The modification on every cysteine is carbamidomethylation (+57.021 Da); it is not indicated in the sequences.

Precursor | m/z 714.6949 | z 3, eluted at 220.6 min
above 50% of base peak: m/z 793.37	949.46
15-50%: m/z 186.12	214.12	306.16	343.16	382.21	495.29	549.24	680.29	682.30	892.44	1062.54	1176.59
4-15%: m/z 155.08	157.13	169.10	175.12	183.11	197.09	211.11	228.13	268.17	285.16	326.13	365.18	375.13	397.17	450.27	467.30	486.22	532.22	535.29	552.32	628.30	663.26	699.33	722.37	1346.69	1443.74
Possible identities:
1. NVEVDAAPGLNLGVIMNEMR, confident
Chemical formula: C90H152N26O30S2; Bonds covered: 14 of 19; Organism: Homo sapiens; Precursor neutral mass: 2141.063 Da; Order not fixed by the main ion series: N1-V2, V4-A6, G9-L10, N17-E18
Annotated peaks: y1+ (175.12); y2+ (306.16); y4+ (549.24); y5+ (680.29); y6+ (793.37); y7+ (892.44); y8+ (949.46); y9+ (1062.54); y10+ (1176.59); y12+ (1346.69); y13+ (1443.74); y13++ (722.37); b2+ (214.12); b3+ (343.16); b6+ (628.30); b7+ (699.33); y4-NH3+ (532.22); y5-NH3+ (663.26); b2-NH3+ (197.09); b3-NH3+ (326.13); b7-NH3+ (682.30); a2+ (186.12); internal-PG (155.08); internal-AP (169.10); internal-LN (228.13); internal-PGL (268.17); internal-GLN (285.16); internal-MNE (375.13); internal-PGLN (382.21); internal-PGLNL (495.29); internal-PGLNLG (552.32)

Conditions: Species of origin: Homo sapiens. Recorded for this sample: material: colon mucosa biopsy (sigmoid); clinical group: ulcerative colitis (non-inflamed tissue); method: nanoLC C18, Q Exactive Plus, positive DDA, label-free. Spectra were acquired by HCD fragmentation.